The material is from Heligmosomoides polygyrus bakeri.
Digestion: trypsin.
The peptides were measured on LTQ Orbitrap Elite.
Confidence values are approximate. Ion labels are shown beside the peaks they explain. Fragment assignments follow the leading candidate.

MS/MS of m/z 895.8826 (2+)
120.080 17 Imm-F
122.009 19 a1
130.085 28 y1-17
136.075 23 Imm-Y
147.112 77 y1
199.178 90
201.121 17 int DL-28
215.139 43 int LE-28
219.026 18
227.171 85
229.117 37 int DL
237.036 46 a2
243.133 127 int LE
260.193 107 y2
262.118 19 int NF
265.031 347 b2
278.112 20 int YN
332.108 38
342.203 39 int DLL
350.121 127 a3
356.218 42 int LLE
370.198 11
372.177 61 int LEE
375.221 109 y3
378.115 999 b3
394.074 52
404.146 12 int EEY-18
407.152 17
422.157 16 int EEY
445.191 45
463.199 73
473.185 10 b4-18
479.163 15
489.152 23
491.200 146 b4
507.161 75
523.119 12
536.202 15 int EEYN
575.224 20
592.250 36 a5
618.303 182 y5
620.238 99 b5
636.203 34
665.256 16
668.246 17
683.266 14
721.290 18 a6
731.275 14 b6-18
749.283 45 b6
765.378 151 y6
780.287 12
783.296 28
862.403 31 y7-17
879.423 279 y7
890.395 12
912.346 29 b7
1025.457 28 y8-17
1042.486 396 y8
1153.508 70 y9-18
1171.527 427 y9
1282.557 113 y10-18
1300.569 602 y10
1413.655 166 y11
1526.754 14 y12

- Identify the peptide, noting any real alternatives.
  C[+45.9877]DLLEEYNFNEDLK, almost certain, 99%

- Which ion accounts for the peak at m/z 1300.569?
  That's y10 at m/z 1300.569, in other words the last 10 residues (EEYNFNEDLK), charge 1+.

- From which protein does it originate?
  SCP domain-containing protein (HPBE_LOCUS10164, A0A183FQW2), residues 23 to 36.

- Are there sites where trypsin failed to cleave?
  No.